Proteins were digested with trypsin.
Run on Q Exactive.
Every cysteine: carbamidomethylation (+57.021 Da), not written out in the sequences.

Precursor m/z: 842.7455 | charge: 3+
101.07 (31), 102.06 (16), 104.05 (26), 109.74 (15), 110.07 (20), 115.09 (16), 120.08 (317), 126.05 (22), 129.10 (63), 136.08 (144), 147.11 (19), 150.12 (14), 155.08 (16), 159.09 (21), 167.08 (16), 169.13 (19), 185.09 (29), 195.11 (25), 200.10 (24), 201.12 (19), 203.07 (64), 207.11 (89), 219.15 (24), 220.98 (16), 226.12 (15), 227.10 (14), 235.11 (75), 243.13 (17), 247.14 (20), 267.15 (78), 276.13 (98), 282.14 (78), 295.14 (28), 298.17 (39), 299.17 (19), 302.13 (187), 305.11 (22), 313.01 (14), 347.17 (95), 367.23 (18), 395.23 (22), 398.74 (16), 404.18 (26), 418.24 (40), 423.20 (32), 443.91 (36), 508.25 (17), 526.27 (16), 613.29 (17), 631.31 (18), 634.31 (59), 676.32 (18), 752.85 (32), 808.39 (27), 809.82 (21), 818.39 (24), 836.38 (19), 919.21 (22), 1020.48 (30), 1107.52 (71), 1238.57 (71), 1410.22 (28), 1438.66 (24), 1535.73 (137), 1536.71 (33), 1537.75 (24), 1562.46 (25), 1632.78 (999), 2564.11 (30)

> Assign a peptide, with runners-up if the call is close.
SDVFFQAVPPSIMSALSDTDRDK
Assignment confidence: confident

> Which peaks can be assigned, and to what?
y1 147.11; y3 418.24; y5 634.31; y7 836.38; y9 1020.48; y10 1107.52; y11 1238.57; y12²⁺ 676.32; y13 1438.66; y14 1535.73; y15 1632.78; b2 203.07; b3 302.13; y1-H2O 129.10; y15-NH3²⁺ 808.39; internal PS-H2O 167.08; internal PS 185.09; internal PP 195.11; internal QA 200.10; internal SI 201.12; internal VF-CO 219.15; internal VF 247.14; internal FF-CO 267.15; internal FQ 276.13; internal PPS 282.14; internal FF 295.14; internal PSI 298.17; internal QAV 299.17; internal FQA 347.17; internal PPSI 395.23; internal FFQ 423.20; internal PPSIM 526.27; immonium Q 101.07; immonium M 104.05; immonium F 120.08

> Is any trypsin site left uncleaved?
The enzyme failed to cut after R21, giving a count of 1.

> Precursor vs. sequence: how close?
m/z calculated: 842.7442. Resulting error: +1.5 ppm.

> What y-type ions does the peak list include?
y1, y3, y5, y7, y9, y10, y11, y12, y13, y14 and y15.

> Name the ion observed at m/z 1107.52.
For m/z 1107.52, the assignment is y10: the last 10 residues (SALSDTDRDK), charge 1+.